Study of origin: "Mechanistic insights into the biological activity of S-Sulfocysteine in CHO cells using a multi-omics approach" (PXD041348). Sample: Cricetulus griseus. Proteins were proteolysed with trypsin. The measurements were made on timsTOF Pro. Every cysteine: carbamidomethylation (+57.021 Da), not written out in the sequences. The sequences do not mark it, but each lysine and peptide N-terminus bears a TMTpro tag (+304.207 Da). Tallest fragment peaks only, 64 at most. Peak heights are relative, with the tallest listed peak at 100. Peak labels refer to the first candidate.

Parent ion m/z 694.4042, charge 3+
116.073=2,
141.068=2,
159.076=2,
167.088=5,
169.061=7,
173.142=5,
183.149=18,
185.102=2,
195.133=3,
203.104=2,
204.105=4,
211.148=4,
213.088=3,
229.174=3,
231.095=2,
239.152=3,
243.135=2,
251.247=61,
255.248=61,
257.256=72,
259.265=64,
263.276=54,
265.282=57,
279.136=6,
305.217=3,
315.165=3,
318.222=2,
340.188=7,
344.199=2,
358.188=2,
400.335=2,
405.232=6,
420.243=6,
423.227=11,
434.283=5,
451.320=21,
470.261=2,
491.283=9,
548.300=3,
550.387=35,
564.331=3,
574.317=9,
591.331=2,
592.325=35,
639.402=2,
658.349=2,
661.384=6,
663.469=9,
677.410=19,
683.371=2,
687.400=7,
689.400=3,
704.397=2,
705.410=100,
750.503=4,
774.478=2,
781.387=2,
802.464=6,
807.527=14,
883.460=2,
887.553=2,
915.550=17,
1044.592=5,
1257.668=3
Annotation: 305.217 = cleaved tag; 340.188 = PLE internal; 420.243 = b1; 451.320 = y1; 491.283 = b2; 550.387 = y2; 564.331 = a3; 574.317 = b3-H2O; 592.325 = b3; 663.469 = y3; 687.400 = b4-H2O; 705.410 = b4; 750.503 = y4; 802.464 = b5; 807.527 = y5; 887.553 = a6; 915.550 = b6; 1044.592 = b7
Top candidate: DATLPLETEGSLVK, 99%
Modified residues: only the fixed ones
Calculated mass: 2080.1913 Da
Precursor error: -0.2 ppm
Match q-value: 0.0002